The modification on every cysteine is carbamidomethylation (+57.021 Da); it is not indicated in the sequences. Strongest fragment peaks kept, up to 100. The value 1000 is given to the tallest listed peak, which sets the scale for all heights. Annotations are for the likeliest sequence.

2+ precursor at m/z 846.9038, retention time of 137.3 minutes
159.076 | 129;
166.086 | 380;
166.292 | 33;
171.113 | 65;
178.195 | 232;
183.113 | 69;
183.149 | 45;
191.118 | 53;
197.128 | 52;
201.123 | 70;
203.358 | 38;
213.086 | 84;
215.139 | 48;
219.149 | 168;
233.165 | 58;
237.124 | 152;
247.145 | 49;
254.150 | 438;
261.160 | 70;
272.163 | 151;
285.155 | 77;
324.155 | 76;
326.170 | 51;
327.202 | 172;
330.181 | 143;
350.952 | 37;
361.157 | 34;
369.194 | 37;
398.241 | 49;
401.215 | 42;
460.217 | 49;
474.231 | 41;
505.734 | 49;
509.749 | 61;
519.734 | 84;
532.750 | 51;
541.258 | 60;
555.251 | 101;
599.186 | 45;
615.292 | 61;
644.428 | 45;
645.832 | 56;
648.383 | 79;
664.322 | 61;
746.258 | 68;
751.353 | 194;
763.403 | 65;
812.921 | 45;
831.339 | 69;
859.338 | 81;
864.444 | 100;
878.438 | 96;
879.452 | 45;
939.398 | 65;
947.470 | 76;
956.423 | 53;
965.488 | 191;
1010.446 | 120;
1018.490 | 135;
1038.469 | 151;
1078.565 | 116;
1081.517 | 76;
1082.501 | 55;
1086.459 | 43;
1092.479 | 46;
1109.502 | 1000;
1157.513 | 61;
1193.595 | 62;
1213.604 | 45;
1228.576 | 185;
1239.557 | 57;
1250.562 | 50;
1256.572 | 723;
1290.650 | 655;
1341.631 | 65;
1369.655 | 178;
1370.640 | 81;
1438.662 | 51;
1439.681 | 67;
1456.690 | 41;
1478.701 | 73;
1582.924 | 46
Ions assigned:
* 166.086 = y1 +F
* 237.124 = y2 +A
* 324.155 = y3 +S
* 171.113 = b2 +VA
* 285.155 = b3 +N
* 398.241 = b4 +I
* 648.383 = b6 +LH
* 763.403 = b7 +D
* 878.438 = b8 +D
* 1038.469 = b9 +C
* 519.734 = b9++
* 1109.502 = b10 +A
* 555.251 = b10++
* 1256.572 = b11 +F
* 1369.655 = b12 +L
* 1456.690 = b13 +S
* 1092.479 = b10-NH3
* 1239.557 = b11-NH3
* 1228.576 = a11
* 254.150 = int LSA-H2O
* 272.163 = int LSA
Likeliest peptide: VANILHDDCAFLSAF [0.99]
Modifications: only the fixed ones
Formula: C76H113N19O23S
Precursor mass error: -2.8 ppm
Backbone bonds with an ion: 12 of 14
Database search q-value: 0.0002
Source protein: Endoplasmic reticulum resident protein 44 (ERP44, Q9BS26)
Order taken from the database: V1-A2, L5-H6

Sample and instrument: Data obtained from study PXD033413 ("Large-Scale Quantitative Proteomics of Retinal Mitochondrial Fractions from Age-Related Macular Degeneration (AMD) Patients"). organism=Homo sapiens. Recorded for this sample: material: retinal pigment epithelium, organelle-enriched fraction; clinical group: early AMD (Minnesota Grading System stage 2). Digest: trypsin. Recorded on Orbitrap Fusion Lumos.